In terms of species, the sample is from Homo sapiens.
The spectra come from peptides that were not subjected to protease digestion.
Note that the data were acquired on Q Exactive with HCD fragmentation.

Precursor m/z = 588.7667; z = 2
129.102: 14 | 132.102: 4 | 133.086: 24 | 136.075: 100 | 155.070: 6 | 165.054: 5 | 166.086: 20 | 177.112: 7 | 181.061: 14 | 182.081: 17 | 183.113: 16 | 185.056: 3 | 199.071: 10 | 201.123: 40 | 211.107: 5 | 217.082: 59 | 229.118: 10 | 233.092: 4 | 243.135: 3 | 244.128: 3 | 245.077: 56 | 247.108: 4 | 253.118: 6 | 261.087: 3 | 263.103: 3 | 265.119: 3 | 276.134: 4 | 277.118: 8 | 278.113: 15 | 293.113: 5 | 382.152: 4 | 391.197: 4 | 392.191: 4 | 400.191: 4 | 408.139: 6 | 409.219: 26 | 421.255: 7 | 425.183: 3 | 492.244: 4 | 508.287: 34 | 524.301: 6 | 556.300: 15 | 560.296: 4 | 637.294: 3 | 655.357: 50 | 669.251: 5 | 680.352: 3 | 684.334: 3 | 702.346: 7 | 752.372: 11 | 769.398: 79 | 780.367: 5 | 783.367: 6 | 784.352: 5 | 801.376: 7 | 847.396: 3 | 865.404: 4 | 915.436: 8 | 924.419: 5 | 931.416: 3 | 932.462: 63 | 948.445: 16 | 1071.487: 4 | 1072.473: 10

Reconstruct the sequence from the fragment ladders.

Precursor m/z 588.7667, charge 2+, neutral mass 1175.519 Da.

y ions in order from the C-terminus, measured from water plus a proton (19.018):
y1 182.081: +163.063 = Y
y2 253.118: +71.037 = A
y3 409.219: +156.101 = R
y4 508.287: +99.068 = V
y5 655.357: +147.070 = F
y6 769.398: +114.041 = N
y7 932.462: +163.064 = Y
The whole peptide (MH+) lies 244.06 above the last y ion, matching a gap (could be D + E, in either order)

Start at 1.007 (a proton) and follow the b series from the N-terminus:
b2 245.077: +244.070 = a gap (could be D + E, or M(+15.99) + P, in either order)
b3 408.139: +163.062 = Y
b5 669.251: +261.112 = a gap (could be F + N, in either order)
b7 924.419: +255.168 = a gap (could be R + V, in either order)
Gap between the last b ion and the whole peptide (MH+, less water): 234.10 = a gap (could be A + Y, or F + S, or H + P, in either order)

Partial sequence: [244.070]YNFVRAY.

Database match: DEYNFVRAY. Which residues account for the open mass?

DE weighs 244.070, for the gap of 244.070.
The peptide's calculated mass is 1175.525 Da.

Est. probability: 99%
Peak labels:
m/z 136.075: imm(Y)
m/z 769.398: y6
m/z 932.462: y7
m/z 217.082: a2
m/z 245.077: b2
m/z 655.357: y5
m/z 508.287: y4
m/z 409.219: y3
m/z 182.081: y1
m/z 278.113: internal-YN
m/z 752.372: y6-NH3
m/z 915.436: y7-NH3
m/z 253.118: y2
m/z 408.139: b3
m/z 924.419: b7
m/z 293.113: internal-EY
m/z 669.251: b5
m/z 392.191: y3-NH3
m/z 265.119: internal-EY-CO
m/z 425.183: internal-YNF